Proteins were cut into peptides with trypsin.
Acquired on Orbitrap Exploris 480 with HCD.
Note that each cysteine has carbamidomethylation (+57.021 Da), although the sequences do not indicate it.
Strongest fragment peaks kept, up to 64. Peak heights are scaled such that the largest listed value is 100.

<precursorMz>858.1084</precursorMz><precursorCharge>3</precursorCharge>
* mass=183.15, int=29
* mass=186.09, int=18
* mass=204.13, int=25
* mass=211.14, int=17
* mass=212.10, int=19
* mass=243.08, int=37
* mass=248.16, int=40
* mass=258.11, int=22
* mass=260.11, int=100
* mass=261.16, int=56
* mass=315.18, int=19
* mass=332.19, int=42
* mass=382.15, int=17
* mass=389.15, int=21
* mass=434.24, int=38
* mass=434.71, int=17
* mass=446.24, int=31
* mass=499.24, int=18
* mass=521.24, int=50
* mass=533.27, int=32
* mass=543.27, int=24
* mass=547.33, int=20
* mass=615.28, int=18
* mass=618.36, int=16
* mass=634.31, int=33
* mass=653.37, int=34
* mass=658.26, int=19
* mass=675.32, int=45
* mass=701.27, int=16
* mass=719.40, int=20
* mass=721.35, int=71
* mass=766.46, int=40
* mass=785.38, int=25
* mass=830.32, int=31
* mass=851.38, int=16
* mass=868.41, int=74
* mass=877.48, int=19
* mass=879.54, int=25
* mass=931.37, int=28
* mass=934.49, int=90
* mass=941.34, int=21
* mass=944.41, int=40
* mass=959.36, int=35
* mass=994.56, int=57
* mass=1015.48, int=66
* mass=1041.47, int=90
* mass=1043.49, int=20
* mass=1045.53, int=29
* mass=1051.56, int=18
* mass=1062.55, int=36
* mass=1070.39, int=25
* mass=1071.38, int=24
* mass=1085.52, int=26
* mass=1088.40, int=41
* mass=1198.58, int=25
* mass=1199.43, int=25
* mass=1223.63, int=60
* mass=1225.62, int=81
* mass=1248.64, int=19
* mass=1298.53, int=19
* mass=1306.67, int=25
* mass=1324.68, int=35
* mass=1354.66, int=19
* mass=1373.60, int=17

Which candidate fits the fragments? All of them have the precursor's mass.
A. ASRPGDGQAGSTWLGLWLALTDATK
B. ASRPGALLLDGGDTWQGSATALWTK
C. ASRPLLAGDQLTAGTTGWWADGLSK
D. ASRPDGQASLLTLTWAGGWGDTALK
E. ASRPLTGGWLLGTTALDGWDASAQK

ASRPGALLLDGGDTWQGSATALWTK, option B.

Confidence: 99%
Peaks accounted for:
248.16  y2
315.18  b3
434.24  y3
547.33  y4
618.36  y5
653.37  b7
719.40  y6
766.46  b8
877.48  y8
879.54  b9
934.49  y9
994.56  b10
1045.53  y10-NH3
1062.55  y10
1223.63  b13
1248.64  y11
1306.67  b14-H2O
1324.68  b14